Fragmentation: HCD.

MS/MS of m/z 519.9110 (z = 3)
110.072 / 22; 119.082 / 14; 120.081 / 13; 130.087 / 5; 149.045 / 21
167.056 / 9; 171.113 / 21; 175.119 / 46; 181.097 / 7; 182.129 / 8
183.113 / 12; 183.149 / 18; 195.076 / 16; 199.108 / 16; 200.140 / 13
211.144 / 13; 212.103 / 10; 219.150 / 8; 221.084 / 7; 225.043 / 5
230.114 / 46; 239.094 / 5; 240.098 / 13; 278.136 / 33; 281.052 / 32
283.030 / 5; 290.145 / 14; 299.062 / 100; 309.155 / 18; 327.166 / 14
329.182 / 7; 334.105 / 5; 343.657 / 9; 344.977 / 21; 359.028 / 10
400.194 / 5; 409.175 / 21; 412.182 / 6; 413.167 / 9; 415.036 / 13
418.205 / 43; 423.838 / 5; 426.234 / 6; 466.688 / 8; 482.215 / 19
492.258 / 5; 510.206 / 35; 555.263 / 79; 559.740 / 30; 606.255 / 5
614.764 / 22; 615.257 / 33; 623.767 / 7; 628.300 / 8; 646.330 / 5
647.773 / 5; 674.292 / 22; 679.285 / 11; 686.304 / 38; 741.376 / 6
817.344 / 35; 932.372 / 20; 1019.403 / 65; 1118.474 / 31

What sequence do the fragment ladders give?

The neutral mass is 1556.711 Da for the 3+ precursor at m/z 519.9110.

y ions read from the C-terminal end; the starting point is water plus a proton (19.018):
y1 175.119: +156.101 = R
y2 290.145: +115.026 = D
y3 418.205: +128.060 = Q
y4 555.263: +137.058 = H
y5 686.304: +131.041 = M
y6 817.344: +131.040 = M
y7 932.372: +115.028 = D
y8 1019.403: +87.031 = S
y9 1118.474: +99.071 = V
From the end of the y ladder to the whole peptide (MH+): 439.24 = an unresolved gap

The b-ion series, read from the N-terminus, with a start of 1.007 (one proton):
b2 211.144: +210.137 = a mass that would fit L/I + P
b? 741.376: +530.232 = an unresolved gap

From b 211.144, y 1118.474 and the neutral mass: 229.11 = a mass that would fit Q + T

Result: (210.137 Da)(229.11 Da)VSDMMHQDR, incomplete where a mass is shown.

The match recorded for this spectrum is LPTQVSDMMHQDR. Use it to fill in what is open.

210.137: LP, 210.137 by calculation
229.11: TQ, 229.106 by calculation
Its calculated mass is 1556.708 Da, and the precursor gives 1556.711.

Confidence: secure, 99%
Peaks accounted for:
110.072 → imm H
171.113 → internal PT-CO
175.119 → y1
181.097 → internal PT-H2O
183.149 → a2
199.108 → internal PT
211.144 → b2
212.103 → internal TQ-H2O
230.114 → internal TQ
278.136 → y4 2+
290.145 → y2
309.155 → internal PTQ-H2O
327.166 → internal PTQ
329.182 → internal TQV
334.105 → internal SDM
343.657 → y5 2+
400.194 → y3-H2O
409.175 → y6 2+
418.205 → y3
426.234 → internal PTQV
466.688 → y7 2+
482.215 → y12 3+
510.206 → y8 2+
555.263 → y4
559.740 → y9 2+
614.764 → y10-H2O 2+
615.257 → y10-NH3 2+
623.767 → y10 2+
674.292 → y11 2+
686.304 → y5
741.376 → b7
817.344 → y6
932.372 → y7
1019.403 → y8
1118.474 → y9